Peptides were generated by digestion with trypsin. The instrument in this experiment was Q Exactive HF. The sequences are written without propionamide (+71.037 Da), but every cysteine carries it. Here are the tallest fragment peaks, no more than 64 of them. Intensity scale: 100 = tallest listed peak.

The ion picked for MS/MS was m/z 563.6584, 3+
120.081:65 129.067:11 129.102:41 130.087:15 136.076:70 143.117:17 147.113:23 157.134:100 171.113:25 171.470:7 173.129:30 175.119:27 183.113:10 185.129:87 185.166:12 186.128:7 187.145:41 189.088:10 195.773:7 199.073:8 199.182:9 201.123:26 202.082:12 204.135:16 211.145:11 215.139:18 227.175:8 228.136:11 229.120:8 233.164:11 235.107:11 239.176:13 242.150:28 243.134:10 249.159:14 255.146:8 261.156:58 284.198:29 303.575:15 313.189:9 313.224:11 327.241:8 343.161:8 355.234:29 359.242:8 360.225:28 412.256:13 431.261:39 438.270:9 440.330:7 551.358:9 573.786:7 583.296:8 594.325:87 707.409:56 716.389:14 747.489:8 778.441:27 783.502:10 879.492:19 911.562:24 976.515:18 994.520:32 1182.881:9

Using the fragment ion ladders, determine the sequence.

In neutral form, the 3+ precursor at m/z 563.6584 has a mass of 1687.953 Da.

y ions: C-terminus first, starting mass water plus a proton (19.018):
y1 147.113: +128.095 = K
y2 204.135: +57.022 = G
y3 261.156: +57.021 = G
y4 360.225: +99.069 = V
y5 431.261: +71.036 = A
y6 594.325: +163.064 = Y
y7 707.409: +113.084 = L/I
y8 778.441: +71.032 = A
y9 879.492: +101.051 = T
y10 994.520: +115.028 = D
MH+ exceeds the last y ion by 694.44, corresponding to a stretch that the mass alone does not identify

b-ion series, N-terminus onward, starting at 1.007 (a proton):
b2 185.129: +184.122 = a gap that may be A + L/I (this step gives no order)
b3 284.198: +99.069 = V
b4 355.234: +71.036 = A

Between the cleavages of b 355.234 and y 994.520, by the precursor mass: 340.21 = a stretch that the mass alone does not identify

Partial sequence: [gap 184.122]VA[gap 340.21]DTALYAVGGK. L = Leu or Ile.

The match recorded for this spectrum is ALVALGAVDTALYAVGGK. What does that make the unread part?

Gap 184.122 -> AL (184.121)
Gap 340.21 -> LGAV (340.211)
The whole peptide comes to 1687.951 Da, against 1687.953 measured.

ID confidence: almost certain, 99%
Peak assignments:
m/z 129.067: int(GA)
m/z 129.102: y(1)-18
m/z 130.087: y(1)-17
m/z 136.076: imm Y
m/z 143.117: int(VA-28)
m/z 147.113: y(1)
m/z 157.134: a(2)
m/z 171.113: int(VA)
m/z 185.129: b(2)
m/z 204.135: y(2)
m/z 228.136: int(GAV)
m/z 235.107: int(YA)
m/z 242.150: int(ALG)
m/z 261.156: y(3)
m/z 284.198: b(3)
m/z 313.189: int(ALGA)
m/z 327.241: a(4)
m/z 343.161: int(GAVD)
m/z 355.234: b(4)
m/z 360.225: y(4)
m/z 431.261: y(5)
m/z 594.325: y(6)
m/z 707.409: y(7)
m/z 778.441: y(8)
m/z 879.492: y(9)
m/z 976.515: y(10)-18
m/z 994.520: y(10)